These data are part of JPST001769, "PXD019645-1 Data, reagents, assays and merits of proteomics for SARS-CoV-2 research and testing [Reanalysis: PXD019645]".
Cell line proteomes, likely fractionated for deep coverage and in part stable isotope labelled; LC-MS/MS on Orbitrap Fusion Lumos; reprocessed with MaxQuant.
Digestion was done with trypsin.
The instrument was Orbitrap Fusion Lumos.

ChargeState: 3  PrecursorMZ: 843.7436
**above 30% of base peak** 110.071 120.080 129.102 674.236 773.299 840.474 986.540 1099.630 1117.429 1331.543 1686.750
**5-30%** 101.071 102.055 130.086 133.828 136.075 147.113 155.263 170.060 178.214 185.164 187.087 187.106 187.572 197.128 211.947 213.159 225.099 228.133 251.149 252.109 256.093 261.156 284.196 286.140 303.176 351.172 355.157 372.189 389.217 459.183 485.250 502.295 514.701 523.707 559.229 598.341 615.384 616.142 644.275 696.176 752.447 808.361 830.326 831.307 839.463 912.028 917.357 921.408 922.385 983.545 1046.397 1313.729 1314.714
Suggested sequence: HNDC[+57.0215]FVGSEAVDVIFSHLIQNK [99%]
Modifications: carbamidomethylation on C4
Chemical formula: C111H169N31O35S
Monoisotopic mass: 2528.2118 Da
Explained intensity: 64%
Backbone bonds with an ion: 18 of 21
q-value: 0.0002
Neutral mass: 2528.209 Da
Order taken from the database: H1-N2, D3-F5
Peak assignments:
y1	147.113
y2	261.156
y3	389.217
y4	502.295
y5	615.384
y6	752.447
y7	839.463
y8	986.540
y9	1099.630
y11	1313.729
b2	252.109
b5	674.236
b6	773.299
b7	830.326
b8	917.357
b8^2	459.183
b9	1046.397
b9^2	523.707
b10	1117.429
b10^2	559.229
b12	1331.543
y1-H2O	129.102
y1-NH3	130.086
y3-NH3	372.189
b9-H2O^2	514.701
internal VI-CO	185.164
internal VI	213.159
internal SH	225.099
internal HL	251.149
internal AVD	286.140
internal IFSH	485.250
immonium Q	101.071
immonium E	102.055
immonium H	110.071
immonium F	120.080